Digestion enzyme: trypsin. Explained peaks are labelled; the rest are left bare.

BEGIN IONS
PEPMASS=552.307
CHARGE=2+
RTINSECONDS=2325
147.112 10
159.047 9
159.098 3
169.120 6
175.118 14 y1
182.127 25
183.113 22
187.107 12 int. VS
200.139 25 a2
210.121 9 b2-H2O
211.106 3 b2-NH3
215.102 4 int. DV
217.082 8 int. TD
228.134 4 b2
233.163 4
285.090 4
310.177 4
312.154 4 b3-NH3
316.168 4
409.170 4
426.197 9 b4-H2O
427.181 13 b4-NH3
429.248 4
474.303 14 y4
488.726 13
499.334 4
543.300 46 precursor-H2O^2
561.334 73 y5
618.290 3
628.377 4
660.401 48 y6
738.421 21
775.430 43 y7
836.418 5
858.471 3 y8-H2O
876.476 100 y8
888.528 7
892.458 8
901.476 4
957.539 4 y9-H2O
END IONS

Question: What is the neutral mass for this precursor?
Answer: In daltons, 1102.599, from (m/z − 1.00728) × 2.

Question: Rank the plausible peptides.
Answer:
  QVTDVSSLVR | 0.99

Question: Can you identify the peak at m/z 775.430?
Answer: Peak m/z 775.430 -> y7: the last 7 residues (DVSSLVR), charge 1+.

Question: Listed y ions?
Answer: y1, y4, y5, y6, y7 and y8.